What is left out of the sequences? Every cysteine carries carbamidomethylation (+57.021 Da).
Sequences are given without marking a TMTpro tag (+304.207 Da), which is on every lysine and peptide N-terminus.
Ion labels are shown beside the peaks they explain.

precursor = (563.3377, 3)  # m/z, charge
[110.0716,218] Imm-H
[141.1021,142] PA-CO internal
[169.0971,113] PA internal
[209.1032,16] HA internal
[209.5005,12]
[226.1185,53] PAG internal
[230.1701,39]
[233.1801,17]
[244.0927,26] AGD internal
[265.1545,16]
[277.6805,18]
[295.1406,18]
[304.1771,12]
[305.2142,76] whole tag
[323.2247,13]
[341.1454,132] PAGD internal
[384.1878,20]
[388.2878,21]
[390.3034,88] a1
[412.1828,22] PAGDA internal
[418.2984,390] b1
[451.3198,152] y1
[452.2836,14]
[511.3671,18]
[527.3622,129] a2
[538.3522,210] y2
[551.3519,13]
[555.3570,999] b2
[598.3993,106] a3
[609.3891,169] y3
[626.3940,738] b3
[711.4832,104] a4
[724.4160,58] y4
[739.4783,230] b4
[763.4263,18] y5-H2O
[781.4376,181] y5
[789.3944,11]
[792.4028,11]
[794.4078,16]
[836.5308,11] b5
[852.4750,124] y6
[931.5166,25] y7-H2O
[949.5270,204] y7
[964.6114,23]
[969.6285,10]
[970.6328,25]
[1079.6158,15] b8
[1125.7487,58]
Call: IHALPAGDASK 99%
Modified residues: only the fixed ones | Molecular formula: C63[13C]14H128N16[15N]4O21 | Calculated monoisotopic mass: 1686.9914 Da | Intensity explained: 92% | Taxon: Python bivittatus | Measured neutral mass: 1686.991 Da | Residues whose order the peaks leave open: none

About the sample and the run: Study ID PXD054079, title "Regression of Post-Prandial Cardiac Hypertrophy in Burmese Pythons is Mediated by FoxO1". Sample source (organism): Python bivittatus. Sample conditions: material: heart ventricle tissue; mixed: pooled feeding timepoints (TMT multiplex). Digestion of the proteins employed trypsin. Instrument = Q Exactive HF-X. Peaks come from MaxQuant's processed lists, in which most multiply charged fragments are given as 1+.